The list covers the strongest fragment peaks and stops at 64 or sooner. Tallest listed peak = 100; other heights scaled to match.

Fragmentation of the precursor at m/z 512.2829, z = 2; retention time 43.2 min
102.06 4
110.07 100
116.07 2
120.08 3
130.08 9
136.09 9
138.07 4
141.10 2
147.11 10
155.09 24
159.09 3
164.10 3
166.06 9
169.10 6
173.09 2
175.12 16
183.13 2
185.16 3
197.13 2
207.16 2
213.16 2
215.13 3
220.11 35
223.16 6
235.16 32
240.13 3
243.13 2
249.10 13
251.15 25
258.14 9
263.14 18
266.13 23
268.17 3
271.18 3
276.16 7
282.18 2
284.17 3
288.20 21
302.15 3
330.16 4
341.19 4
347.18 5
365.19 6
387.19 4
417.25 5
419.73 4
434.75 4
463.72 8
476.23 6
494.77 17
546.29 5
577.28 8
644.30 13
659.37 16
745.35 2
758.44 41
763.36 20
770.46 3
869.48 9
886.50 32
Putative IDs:
* HQVLEELR - confident, 99%
PTMs: none; Calculated monoisotopic mass: 1022.5509 Da; Error: +0.3 ppm
Identified fragments: y1 = 175.12, y3 = 417.25, y4 = 546.29, y5 = 659.37, y6 = 758.44, y7 = 886.50, b2 = 266.13, b3 = 365.19, y2-NH3 = 271.18, y7-NH3 = 869.48, y7-H2O++ = 434.75, b2-NH3 = 249.10, b3-H2O = 347.18, internal VL-CO = 185.16, internal VL = 213.16, internal LE = 243.13, E immonium = 102.06, H immonium = 110.07

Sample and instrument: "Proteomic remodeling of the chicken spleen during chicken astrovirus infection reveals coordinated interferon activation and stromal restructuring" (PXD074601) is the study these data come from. Sample from Gallus gallus. Spleen homogenized in SDS buffer, FASP digestion with trypsin/LysC after TCEP reduction and MMTS alkylation; nanoAcquity UPLC RP-18 160 min gradient, Q Exactive, data-dependent top-12 MS/MS, label-free quantification. Recorded for this sample: strain: specific-pathogen-free White Leghorn; material: spleen; time: 4 days post-infection. Digestion protease: trypsin. The spectra were recorded on Q Exactive.